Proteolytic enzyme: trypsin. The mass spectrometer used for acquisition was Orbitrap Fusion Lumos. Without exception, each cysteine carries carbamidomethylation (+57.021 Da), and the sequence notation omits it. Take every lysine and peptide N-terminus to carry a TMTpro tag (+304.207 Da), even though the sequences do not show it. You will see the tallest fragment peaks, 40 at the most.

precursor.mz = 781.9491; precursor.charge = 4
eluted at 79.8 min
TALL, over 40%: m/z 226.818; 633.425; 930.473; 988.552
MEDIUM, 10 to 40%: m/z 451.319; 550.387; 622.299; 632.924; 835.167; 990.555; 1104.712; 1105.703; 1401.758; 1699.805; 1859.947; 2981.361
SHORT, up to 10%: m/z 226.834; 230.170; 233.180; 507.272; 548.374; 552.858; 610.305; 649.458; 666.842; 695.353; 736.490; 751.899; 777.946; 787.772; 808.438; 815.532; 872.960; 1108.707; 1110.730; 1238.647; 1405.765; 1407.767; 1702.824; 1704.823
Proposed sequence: SDDNRNNVIGLLEDPKSVVK
P(correct): 99%
Modified residues: only the fixed ones; Intensity explained: 53%; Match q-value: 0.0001; Order taken from the database: S1-D2, N4-V8, P15-K16
Assignments:
- 451.319: y1 +K
- 550.387: y2 +V
- 649.458: y3 +V
- 736.490: y4 +S
- 633.425: y6²⁺ +PK
- 835.167: y17³⁺
- 507.272: b2 +SD
- 622.299: b3 +D
- 610.305: b8²⁺
- 666.842: b9²⁺ +I
- 695.353: b10²⁺ +G
- 751.899: b11²⁺ +L
- 808.438: b12²⁺ +L
- 872.960: b13²⁺ +E
- 1859.947: b14 +D
- 930.473: b14²⁺
- 815.532: internal PKSVV